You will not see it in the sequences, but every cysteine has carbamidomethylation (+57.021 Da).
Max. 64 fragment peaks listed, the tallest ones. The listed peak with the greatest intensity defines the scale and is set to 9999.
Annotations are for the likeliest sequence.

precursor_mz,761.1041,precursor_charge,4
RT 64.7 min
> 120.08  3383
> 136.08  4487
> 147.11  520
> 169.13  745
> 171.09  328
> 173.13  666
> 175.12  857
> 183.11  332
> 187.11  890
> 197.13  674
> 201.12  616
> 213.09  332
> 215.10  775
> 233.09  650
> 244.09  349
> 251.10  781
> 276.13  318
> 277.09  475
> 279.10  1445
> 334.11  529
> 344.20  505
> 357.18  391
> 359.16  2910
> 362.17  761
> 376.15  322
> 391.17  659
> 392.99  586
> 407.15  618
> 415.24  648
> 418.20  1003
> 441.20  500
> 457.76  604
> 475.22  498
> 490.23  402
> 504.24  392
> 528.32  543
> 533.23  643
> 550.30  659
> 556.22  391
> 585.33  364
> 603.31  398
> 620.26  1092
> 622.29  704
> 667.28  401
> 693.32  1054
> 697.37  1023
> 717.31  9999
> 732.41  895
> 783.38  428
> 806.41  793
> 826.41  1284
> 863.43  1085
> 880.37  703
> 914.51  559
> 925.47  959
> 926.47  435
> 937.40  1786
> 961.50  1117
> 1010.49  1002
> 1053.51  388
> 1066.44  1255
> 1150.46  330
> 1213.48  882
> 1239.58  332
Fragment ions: 175.12 is y1, 418.20 is y3, 533.23 is y4, 620.26 is y5, 717.31 is y6, 359.16 is y6++, 880.37 is y7, 937.40 is y8, 1066.44 is y9, 1213.48 is y10, 279.10 is b2, 376.15 is b3, 475.22 is b4, 622.29 is b5, 693.32 is b6, 806.41 is b7, 863.43 is b8, 1010.49 is b9, 251.10 is a2, 169.13 is internal-PV-CO, 173.13 is internal-VT-CO, 183.11 is internal-VT-H2O, 197.13 is internal-PV, 201.12 is internal-VT, 213.09 is internal-DP, 244.09 is internal-DQ, 277.09 is internal-M[Oxidation]E, 334.11 is internal-M[Oxidation]EG, 344.20 is internal-PVF, 357.18 is internal-DQL, 407.15 is internal-YDQ, 415.24 is internal-PVFA, 528.32 is internal-PVFAL, 585.33 is internal-PVFALG, 120.08 is immonium F, 136.08 is immonium Y
First choice: YDPVFALGFVTVYDQLM[Oxidation]EGYPSDQDR (secure)
PTMs: oxidation on M17; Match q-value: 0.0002; Protein match: Protein THYLAKOID FORMATION 1, chloroplastic (THF1, Q9SKT0); Protein positions: 108-133; Measured neutral mass: 3040.387 Da; Stretches of unproven order: Y1-D2, V10-L16, Q24-D25

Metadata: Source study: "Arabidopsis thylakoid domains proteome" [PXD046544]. This one is from Arabidopsis thaliana. Thylakoids from rosettes solubilised with digitonin, fractions pelleted by differential centrifugation; short SDS-PAGE, in-gel trypsin digestion; C18 nanoLC 60 min gradient, Q Exactive HF data-dependent MS/MS, iRT peptides spiked. The sample: strain: Col-0; genotype: wild type; material: thylakoid stroma lamellae fraction. The sample was digested using trypsin. Fragmentation technique: HCD.